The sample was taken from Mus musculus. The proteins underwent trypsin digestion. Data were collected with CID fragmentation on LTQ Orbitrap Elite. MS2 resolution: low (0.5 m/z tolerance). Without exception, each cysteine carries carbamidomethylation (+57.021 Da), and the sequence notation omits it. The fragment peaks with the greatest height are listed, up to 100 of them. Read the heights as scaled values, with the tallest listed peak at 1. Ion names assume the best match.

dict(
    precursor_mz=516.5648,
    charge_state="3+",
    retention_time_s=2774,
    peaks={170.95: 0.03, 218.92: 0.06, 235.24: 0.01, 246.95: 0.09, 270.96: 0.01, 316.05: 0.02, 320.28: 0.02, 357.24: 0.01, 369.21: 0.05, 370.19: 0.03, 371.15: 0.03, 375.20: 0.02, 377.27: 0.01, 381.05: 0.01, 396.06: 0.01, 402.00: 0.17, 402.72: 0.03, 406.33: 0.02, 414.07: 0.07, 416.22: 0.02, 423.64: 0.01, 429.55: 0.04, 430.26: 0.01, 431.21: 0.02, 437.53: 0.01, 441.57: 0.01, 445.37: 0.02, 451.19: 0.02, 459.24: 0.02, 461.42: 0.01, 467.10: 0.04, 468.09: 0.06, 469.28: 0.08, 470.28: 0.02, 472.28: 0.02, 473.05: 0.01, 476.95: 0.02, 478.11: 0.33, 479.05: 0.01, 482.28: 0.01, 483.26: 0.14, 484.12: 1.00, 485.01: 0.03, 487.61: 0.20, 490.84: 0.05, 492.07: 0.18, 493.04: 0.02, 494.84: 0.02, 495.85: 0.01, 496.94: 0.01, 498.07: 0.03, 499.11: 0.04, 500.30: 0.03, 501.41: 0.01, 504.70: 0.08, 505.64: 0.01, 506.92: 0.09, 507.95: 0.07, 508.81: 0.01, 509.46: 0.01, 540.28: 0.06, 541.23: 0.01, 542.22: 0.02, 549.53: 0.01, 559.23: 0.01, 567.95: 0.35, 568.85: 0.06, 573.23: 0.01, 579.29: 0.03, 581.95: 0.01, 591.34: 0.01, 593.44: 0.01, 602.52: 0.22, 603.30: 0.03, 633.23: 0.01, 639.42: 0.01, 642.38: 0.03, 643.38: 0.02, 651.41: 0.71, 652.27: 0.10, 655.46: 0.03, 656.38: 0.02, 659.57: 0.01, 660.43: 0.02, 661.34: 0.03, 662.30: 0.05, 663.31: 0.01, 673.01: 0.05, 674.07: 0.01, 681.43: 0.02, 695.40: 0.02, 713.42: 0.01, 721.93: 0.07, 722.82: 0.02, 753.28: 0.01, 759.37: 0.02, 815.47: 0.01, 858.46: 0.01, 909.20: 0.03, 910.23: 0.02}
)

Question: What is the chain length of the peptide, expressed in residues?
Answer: Number of residues: 14.

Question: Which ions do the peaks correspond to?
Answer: 469.28 -> y4, 567.95 -> y11²⁺, 651.41 -> y12²⁺ +S[+79.9663], 478.11 -> y13³⁺ +M, 246.95 -> b2 +DM, 414.07 -> b3 +S[+79.9663], 909.20 -> b8, 504.70 -> b9²⁺ +V, 602.52 -> y12-H3PO4²⁺, 402.00 -> y12-H3PO4³⁺, 484.12 -> precursor-H3PO4³⁺, 470.28 -> y4 M+1

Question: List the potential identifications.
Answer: DMS[+79.9663]PPEGDVAPPKK (0.99)

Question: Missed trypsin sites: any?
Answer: The chain stayed uncut after K13, which makes 1.